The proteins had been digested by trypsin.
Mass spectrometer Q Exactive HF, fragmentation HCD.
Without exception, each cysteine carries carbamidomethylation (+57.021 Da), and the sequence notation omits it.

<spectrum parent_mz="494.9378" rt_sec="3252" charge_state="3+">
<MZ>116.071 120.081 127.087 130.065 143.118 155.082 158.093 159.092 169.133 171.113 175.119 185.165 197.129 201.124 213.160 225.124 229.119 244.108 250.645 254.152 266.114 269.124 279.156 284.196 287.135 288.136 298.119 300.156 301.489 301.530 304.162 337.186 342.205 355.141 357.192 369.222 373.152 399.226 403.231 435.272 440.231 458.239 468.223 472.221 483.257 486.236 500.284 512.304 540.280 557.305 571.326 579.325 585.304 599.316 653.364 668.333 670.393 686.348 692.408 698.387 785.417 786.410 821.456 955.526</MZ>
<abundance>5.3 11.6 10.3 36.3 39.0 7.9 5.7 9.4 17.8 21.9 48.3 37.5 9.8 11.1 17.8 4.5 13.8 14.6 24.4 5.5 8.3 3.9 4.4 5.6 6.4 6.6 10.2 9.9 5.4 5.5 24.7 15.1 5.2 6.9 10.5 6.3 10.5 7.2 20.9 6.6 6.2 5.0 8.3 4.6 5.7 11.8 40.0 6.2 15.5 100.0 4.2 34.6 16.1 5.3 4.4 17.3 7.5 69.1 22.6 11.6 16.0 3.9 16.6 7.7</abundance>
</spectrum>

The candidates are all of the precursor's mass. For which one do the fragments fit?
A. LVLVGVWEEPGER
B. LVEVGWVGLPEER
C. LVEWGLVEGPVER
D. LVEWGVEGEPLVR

The answer is LVEWGLVEGPVER, option C. The counts of b and y ions that match are 4 for A, 4 for B, 14 for C and 6 for D.

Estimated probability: 99%
Peak labels:
int(GP-CO): 127.087
int(GL-CO): 143.118
int(GP): 155.082
y1-NH3: 158.093
imm W: 159.092
int(PV-CO): 169.133
int(GL): 171.113
y1: 175.119
a2: 185.165
int(PV): 197.129
int(VE-CO): 201.124
b2: 213.160
int(VE): 229.119
int(WG): 244.108
y4++: 250.645
int(GPV): 254.152
y5++: 279.156
y2-NH3: 287.135
y2: 304.162
b3: 342.205
int(EWG-H2O): 355.141
int(WGL): 357.192
int(EWG): 373.152
int(GLVE): 399.226
y3: 403.231
int(VEWG): 472.221
y4-NH3: 483.257
int(EWGL): 486.236
y4: 500.284
y5-NH3: 540.280
y5: 557.305
b5: 585.304
y6-H2O: 668.333
a6: 670.393
y6: 686.348
b6: 698.387
y7: 785.417
y9: 955.526